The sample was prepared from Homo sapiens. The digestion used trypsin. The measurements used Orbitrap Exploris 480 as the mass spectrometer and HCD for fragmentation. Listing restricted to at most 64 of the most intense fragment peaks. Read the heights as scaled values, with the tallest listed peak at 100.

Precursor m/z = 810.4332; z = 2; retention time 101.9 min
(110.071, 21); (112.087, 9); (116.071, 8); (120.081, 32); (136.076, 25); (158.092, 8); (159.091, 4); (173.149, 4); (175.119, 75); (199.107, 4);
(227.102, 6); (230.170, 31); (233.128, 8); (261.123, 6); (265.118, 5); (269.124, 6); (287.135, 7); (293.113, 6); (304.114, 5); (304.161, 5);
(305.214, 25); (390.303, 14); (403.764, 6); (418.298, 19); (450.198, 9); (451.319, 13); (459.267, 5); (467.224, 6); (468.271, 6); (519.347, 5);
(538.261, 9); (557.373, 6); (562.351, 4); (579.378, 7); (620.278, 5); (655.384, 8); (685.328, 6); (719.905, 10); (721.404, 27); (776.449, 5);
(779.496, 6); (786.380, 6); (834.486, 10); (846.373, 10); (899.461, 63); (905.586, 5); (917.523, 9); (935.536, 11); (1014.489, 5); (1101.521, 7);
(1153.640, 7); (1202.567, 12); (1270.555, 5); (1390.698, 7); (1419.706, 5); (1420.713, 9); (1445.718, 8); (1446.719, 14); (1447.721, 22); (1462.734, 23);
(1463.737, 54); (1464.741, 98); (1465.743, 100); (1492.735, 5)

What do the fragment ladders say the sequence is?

The precursor, m/z 810.4332 with charge state 2+, has neutral mass 1618.852 Da.

From the C-terminus, the y series, with water plus one proton (19.018) as its origin:
y1 175.119: +156.101 = R
y2 304.161: +129.042 = E
y3 467.224: +163.063 = Y
y4 538.261: +71.037 = A
y5 685.328: +147.067 = F
y6 786.380: +101.052 = T
y7 899.461: +113.081 = L/I
y8 1014.489: +115.028 = D
y9 1101.521: +87.032 = S
y10 1202.567: +101.046 = T
From the final y ion to the whole peptide (MH+): 417.29 = L/I with the terminal +304.21

Starting from a proton (1.007), the b series reads from the N-terminus:
b1 418.298: +417.291 = L/I with the terminal +304.21
b2 519.347: +101.049 = T
b4 721.404: +202.057 = a gap, perhaps D + S
b5 834.486: +113.082 = L/I
b6 935.536: +101.050 = T
b8 1153.640: +218.104 = a gap, perhaps A + F
Beyond the last b ion, up to the whole peptide (MH+, less water): 448.21 = residues left unassigned

Matched to (tmtpro)-LTSDLTFAYER, 1618.853 Da calc. Telling L from I takes more than these masses.

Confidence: 99%
Matched peaks: {"112.087": "Imm-R-NH3", "120.081": "Imm-F", "136.076": "Imm-Y", "158.092": "y1-NH3", "175.119": "y1", "287.135": "y2-NH3", "304.114": "int. TSD", "304.161": "y2", "305.214": "cleaved tag", "390.303": "a1", "418.298": "b1", "450.198": "y3-NH3", "467.224": "y3", "519.347": "b2", "538.261": "y4", "685.328": "y5", "721.404": "b4", "786.380": "y6", "834.486": "b5", "899.461": "y7", "917.523": "b6-H2O", "935.536": "b6", "1014.489": "y8", "1101.521": "y9", "1153.640": "b8", "1202.567": "y10"}